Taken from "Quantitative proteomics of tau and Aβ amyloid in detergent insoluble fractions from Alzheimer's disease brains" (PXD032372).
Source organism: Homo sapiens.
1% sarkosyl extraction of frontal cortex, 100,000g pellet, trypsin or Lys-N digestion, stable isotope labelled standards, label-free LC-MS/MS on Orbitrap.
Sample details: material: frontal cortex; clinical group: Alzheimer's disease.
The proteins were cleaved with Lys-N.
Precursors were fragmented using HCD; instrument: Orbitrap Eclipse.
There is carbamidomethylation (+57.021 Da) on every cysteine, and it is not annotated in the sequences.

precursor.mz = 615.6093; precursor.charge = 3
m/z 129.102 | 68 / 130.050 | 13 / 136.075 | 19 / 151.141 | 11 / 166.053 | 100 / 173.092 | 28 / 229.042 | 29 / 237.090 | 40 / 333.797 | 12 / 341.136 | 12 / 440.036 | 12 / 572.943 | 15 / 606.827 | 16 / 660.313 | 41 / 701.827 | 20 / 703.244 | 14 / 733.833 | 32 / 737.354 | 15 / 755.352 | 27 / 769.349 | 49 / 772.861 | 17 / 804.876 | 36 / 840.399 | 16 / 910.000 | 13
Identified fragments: 166.053 is y1, 237.090 is y2, 660.313 is b11^2+, 733.833 is b12^2+, 769.349 is b13^2+, 804.876 is b14^2+, 840.399 is b15^2+, 173.092 is y2-CH4SO, 136.075 is Imm-Y
Proposed sequence: KLAEQAERYDDM(ox)AAAM(ox) [90%]
Formula: C75H121N21O29S2
Intensity explained: 55%
Organism: Homo sapiens
Measured neutral mass: 1843.806 Da
Order not fixed by the main ion series: K1-D11